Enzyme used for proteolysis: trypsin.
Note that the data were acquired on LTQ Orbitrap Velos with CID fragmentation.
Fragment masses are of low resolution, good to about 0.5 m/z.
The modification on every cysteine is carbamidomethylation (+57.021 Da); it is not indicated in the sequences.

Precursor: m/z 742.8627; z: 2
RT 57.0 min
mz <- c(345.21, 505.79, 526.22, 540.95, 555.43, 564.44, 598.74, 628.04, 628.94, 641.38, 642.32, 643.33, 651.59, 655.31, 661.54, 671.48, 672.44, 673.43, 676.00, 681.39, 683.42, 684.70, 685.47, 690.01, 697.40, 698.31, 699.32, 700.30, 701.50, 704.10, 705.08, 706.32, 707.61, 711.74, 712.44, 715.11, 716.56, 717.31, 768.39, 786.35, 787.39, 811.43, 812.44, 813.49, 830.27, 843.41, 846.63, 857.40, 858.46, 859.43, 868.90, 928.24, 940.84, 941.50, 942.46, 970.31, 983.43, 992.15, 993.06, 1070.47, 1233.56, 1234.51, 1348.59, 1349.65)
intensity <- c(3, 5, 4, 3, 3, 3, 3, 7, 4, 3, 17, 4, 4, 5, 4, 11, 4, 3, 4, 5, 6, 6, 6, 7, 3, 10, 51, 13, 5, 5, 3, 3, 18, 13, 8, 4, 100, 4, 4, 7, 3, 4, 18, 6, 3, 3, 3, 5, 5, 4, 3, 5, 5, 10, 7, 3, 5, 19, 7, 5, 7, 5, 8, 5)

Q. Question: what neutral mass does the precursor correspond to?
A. Result 1483.711 Da; calc: (m/z − 1.00728) × 2.

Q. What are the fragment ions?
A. 345.21 = y2; 642.32 = y5; 699.32 = y6; 812.44 = y7; 941.50 = y8; 1070.47 = y9; 1233.56 = y10; 1348.59 = y11; 786.35 = b6; 843.41 = b7; 681.39 = y6-H2O; 526.22 = b4-H2O; 655.31 = b5-H2O; 768.39 = b6-H2O; 643.33 = y5 iso1; 700.30 = y6 iso1; 787.39 = b6 iso1; 813.49 = y7 iso1; 942.46 = y8 iso1; 1234.51 = y10 iso1; 1349.65 = y11 iso1

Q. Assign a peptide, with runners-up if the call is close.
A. K[Label:13C(6)15N(2)]DYEEIGPSICR[Label:13C(6)15N(4)]
How sure: confident
Alternatives: nothing close